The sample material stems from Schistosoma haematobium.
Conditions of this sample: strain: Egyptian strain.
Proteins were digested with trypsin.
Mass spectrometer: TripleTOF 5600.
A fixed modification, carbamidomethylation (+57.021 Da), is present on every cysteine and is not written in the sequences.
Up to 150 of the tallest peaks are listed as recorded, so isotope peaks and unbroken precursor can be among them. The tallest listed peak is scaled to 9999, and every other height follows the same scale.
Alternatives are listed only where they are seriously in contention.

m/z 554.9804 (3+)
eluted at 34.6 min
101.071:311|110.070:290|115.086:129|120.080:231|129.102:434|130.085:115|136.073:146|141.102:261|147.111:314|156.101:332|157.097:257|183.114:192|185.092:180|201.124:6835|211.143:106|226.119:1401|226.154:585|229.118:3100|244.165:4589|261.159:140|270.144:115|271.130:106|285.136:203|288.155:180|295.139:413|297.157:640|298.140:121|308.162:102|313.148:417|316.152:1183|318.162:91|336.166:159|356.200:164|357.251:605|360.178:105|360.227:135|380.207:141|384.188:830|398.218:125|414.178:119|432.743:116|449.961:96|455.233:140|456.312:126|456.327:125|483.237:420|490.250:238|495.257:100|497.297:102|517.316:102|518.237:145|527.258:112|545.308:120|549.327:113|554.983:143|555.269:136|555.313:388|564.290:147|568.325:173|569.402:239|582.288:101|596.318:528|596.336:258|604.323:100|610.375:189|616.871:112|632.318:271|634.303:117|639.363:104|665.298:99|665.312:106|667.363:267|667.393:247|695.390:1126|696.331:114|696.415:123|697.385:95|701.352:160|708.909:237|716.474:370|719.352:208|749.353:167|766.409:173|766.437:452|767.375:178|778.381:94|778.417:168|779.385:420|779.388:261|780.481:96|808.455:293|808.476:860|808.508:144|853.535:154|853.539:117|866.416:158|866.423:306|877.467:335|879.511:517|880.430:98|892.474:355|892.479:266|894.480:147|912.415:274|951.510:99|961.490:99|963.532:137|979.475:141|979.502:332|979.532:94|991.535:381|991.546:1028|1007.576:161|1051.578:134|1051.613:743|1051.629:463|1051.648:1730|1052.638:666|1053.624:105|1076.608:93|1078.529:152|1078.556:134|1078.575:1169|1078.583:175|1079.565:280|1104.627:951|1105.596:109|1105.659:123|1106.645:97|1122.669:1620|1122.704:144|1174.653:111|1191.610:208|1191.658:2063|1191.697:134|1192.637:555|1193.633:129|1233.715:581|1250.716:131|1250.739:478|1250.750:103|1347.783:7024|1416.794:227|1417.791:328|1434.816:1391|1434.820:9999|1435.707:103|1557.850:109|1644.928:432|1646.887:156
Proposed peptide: DISPQAPTHFLVIPK
Chance of being right: 0.99
Mods: none
Chemical formula: C78H123N19O21
Theoretical neutral mass: 1661.9141 Da
Mass error: +3.2 ppm
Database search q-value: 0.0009
Observed mass: 1661.919 Da
Peak annotations: 101.071 -> immonium Q | 110.070 -> immonium H | 120.080 -> immonium F | 129.102 -> y1-H2O | 130.085 -> y1-NH3 | 147.111 -> y1 | 157.097 -> internal-SP-CO | 185.092 -> internal-SP | 201.124 -> a2 | 211.143 -> internal-IP | 226.119 -> internal-PQ | 226.154 -> y2-H2O | 229.118 -> b2 | 244.165 -> y2 | 261.159 -> internal-FL | 270.144 -> internal-APT | 285.136 -> internal-HF | 288.155 -> a3 | 297.157 -> internal-PQA | 298.140 -> b3-H2O | 316.152 -> b3 | 336.166 -> internal-PTH | 357.251 -> y3 | 360.227 -> internal-FLV | 384.188 -> internal-SPQA | 398.218 -> internal-HFL | 456.312 -> y4 | 483.237 -> internal-PTHF | 495.257 -> internal-PQAPT | 517.316 -> y9-H2O²⁺ | 554.983 -> precursor³⁺ | 569.402 -> y5 | 596.318 -> internal-PTHFL | 616.871 -> y11-H2O²⁺ | 632.318 -> internal-PQAPTH | 695.390 -> internal-PTHFLV | 708.909 -> y13-H2O²⁺ | 716.474 -> y6 | 853.535 -> y7 | 1051.629 -> y9 | 1105.659 -> y10-NH3 | 1122.669 -> y10 | 1233.715 -> y11-NH3 | 1250.716 -> y11 | 1347.783 -> y12 | 1416.794 -> y13-H2O | 1417.791 -> y13-NH3 | 1434.816 -> y13